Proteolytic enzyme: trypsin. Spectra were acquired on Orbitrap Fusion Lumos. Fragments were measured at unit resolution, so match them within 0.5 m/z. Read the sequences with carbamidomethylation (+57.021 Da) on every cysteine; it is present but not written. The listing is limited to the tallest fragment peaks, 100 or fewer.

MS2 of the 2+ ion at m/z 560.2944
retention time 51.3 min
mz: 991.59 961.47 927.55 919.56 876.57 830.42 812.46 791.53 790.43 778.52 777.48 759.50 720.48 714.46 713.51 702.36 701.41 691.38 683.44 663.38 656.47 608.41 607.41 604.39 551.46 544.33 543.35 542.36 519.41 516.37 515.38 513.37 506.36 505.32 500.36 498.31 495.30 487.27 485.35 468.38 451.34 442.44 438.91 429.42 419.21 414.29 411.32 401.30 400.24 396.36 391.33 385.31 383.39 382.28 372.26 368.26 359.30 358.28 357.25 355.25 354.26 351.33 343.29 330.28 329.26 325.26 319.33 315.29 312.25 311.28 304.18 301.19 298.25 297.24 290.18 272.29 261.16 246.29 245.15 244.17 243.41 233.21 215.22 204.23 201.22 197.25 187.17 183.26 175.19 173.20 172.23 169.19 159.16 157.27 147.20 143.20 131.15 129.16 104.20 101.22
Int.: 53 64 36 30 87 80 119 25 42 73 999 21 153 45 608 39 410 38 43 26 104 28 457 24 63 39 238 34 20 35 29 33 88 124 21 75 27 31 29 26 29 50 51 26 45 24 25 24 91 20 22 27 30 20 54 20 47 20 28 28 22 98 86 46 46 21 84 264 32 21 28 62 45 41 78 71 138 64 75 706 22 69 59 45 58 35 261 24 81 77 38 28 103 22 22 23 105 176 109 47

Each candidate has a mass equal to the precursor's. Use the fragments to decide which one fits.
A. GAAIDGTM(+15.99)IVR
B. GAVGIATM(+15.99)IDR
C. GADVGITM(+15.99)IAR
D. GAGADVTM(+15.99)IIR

Result: C, GADVGITM(+15.99)IAR.

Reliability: very high, 99%
Annotation: 101.22 is a2; 129.16 is b2; 175.19 is y1; 244.17 is b3; 315.29 is a4; 325.26 is b4-H2O; 343.29 is b4; 359.30 is y3; 382.28 is b5-H2O; 400.24 is b5; 401.30 is b5 isotope; 495.30 is b6-H2O; 506.36 is y4; 513.37 is b6; 607.41 is y5; 608.41 is y5 isotope; 720.48 is y6; 759.50 is y7-H2O; 777.48 is y7; 778.52 is y7 isotope; 876.57 is y8; 927.55 is b10-H2O; 991.59 is y9